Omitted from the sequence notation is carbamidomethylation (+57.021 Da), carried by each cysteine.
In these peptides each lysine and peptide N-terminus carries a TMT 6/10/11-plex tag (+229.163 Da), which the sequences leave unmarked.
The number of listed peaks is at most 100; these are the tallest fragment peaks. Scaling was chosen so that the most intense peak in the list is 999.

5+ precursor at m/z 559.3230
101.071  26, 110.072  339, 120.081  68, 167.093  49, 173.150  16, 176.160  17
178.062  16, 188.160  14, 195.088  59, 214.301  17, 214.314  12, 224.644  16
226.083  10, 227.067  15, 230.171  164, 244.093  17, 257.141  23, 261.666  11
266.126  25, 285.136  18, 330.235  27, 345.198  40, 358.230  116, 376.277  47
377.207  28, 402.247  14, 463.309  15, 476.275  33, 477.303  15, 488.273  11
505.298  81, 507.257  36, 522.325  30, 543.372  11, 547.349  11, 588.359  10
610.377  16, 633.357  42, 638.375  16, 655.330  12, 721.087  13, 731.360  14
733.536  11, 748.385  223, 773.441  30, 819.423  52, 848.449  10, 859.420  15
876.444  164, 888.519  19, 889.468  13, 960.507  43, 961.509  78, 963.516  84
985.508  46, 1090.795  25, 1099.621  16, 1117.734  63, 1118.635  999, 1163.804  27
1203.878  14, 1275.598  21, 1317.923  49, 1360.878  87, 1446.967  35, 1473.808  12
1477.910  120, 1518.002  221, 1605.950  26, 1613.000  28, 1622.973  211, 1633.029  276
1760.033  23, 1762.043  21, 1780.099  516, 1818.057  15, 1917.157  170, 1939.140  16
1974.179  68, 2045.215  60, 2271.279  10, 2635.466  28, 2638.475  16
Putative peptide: QFQDAGHFDAENIKKK, 0.99
Modifications: only the fixed ones; Calculated monoisotopic mass: 2791.5792 Da; Bond coverage: 15 of 15; Protein match: Spectrin alpha chain, non-erythrocytic 1 (SPTAN1, Q13813); Measured neutral mass: 2791.579 Da; Order not fixed by the main ion series: none
Labelled peaks:
  101.071 immonium Q
  110.072 immonium H
  120.081 immonium F
  167.093 int. GH-CO
  195.088 int. GH
  230.171 tag ion
  244.093 int. QD
  257.141 int. HF-CO
  266.126 int. AGH
  285.136 int. HF
  330.235 a(1)
  358.230 b(1)
  376.277 y(1)
  477.303 a(2)
  488.273 b(2)-NH3
  505.298 b(2)
  507.257 b(7)^2
  633.357 b(3)
  731.360 b(4)-NH3
  733.536 y(2)
  748.385 b(4)
  819.423 b(5)
  848.449 a(6)
  859.420 b(6)-NH3
  876.444 b(6)
  1090.795 y(3)
  1203.878 y(4)
  1275.598 b(9)
  1317.923 y(5)
  1446.967 y(6)
  1518.002 y(7)
  1633.029 y(8)
  1780.099 y(9)
  1917.157 y(10)
  1974.179 y(11)
  2045.215 y(12)
  2271.279 y(14)-NH3

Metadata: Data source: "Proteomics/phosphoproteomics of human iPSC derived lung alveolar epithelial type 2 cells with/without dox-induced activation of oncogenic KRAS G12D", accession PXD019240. Biological source: Homo sapiens. Experimental condition: strain: iPSC line with NKX2-1 GFP and SFTPC tdTomato reporters; material: iPSC-derived alveolar epithelial type 2 cells; genotype: doxycycline-inducible KRAS G12D in AAVS1; extract: whole proteome; tmt mix: doxycycline vs vehicle. Digestion enzyme: trypsin. Run on Q Exactive HF-X. Fragment m/z values are singly charged equivalents where a charge could be assigned, and as recorded otherwise.